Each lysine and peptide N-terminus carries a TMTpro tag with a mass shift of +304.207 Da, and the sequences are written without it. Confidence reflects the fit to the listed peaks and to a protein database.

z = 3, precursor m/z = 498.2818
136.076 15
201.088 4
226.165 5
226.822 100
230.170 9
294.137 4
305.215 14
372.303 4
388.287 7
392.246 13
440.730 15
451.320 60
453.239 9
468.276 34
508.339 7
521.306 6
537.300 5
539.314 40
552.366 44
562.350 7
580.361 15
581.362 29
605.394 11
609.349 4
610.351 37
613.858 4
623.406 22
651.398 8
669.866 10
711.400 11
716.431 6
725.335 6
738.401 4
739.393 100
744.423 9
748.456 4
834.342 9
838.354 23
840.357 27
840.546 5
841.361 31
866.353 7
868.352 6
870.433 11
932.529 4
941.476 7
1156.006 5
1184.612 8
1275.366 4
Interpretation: SFAEMATK
Confidence: 99%
Chemical formula: C54[13C]14H111N11[15N]4O19S
Error: -1.1 ppm
Share of listed intensity explained: 47%
Bond coverage: 7 of 7
Protein match: Aminopeptidase (B9G79_06505, A0A1Z3N6X9)
Taxon: Bdellovibrio bacteriovorus
Precursor neutral mass: 1491.824 Da
Identified fragments: internal AE at 201.088; y1++ at 226.165; whole tag at 305.215; b1 at 392.246; y1 at 451.320; b2-H2O at 521.306; b2 at 539.314; y2 at 552.366; y3-H2O at 605.394; b3 at 610.351; y3 at 623.406; a4 at 711.400; b4 at 739.393; b5 at 870.433; b6 at 941.476

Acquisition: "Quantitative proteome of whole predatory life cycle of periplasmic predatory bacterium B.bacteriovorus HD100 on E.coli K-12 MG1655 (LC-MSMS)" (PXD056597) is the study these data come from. Taxonomy: Bdellovibrio bacteriovorus HD100. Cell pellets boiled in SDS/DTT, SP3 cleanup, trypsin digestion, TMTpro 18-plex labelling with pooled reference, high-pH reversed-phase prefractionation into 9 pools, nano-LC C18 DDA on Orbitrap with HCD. Experimental condition: strain: HD100 and K-12 MG1655; material: cell pellet; genotype: wild type; medium: Ca/HEPES buffer. enzyme=trypsin. Instrument | Orbitrap Fusion Lumos.